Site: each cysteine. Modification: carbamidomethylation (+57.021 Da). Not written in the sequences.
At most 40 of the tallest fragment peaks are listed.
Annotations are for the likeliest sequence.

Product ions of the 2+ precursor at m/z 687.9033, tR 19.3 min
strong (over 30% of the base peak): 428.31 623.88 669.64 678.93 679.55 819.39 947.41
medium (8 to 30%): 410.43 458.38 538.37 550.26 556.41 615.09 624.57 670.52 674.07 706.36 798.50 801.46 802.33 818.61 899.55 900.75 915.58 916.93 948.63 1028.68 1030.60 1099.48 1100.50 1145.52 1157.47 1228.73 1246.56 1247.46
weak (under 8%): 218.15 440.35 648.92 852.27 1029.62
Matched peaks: 218.15 = y2, 428.31 = y4, 556.41 = y5, 669.64 = y6, 798.50 = y7, 899.55 = y8, 1028.68 = y9, 1099.48 = y10, 550.26 = y10^2+, 1246.56 = y11, 623.88 = y11^2+, 706.36 = b6, 819.39 = b7, 947.41 = b8, 1157.47 = b10, 1228.73 = b11, 538.37 = y5-H2O, 458.38 = b4-H2O, 801.46 = b7-H2O, 802.33 = b7-NH3, 410.43 = b7^2+ or y4-H2O, 615.09 = b11^2+ or y11-H2O^2+, 678.93 = parent-H2O^2+, 900.75 = y8 iso1, 1029.62 = y9 iso1, 1100.50 = y10 iso1, 1247.46 = y11 iso1
Top candidate: KFAETEIKPIAK - 0.99
Mods: none
Error: +0.1 ppm
Share of listed intensity explained: 76%
Bonds covered: 10 of 11
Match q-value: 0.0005
Neutral mass: 1373.792 Da

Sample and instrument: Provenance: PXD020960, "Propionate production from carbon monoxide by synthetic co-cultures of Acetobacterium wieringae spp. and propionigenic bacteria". Organisms in this study: Acetobacterium wieringae and Anaerotignum neopropionicum DSM 3847. Cell pellets lysed in SDS buffer with sonication; 60 µg protein run shortly on SDS-PAGE, lane cut into four slices, reduced, alkylated, in-gel trypsin digested, C18 cleanup; nanoLC C18 reversed phase, LTQ-Orbitrap XL positive mode, data-dependent CID MS/MS, label-free quantitation. Conditions of this sample: strain: Acetobacterium wieringae strain JM + Anaerotignum neopropionicum DSM 3847; material: cell pellet; treatment: carbon monoxide with 20 mM acetate; medium: basal medium with 1 mM formate, 0.1 g/L yeast extract, 20 mM acetate, CO/N2/CO2 (50:30:20) headspace; time: day 15; extract: SDS lysate, in-gel trypsin digest; fraction: gel slice 3. The proteins underwent trypsin digestion. Peptides were fragmented with CID. Fragment tolerance: 0.5 m/z.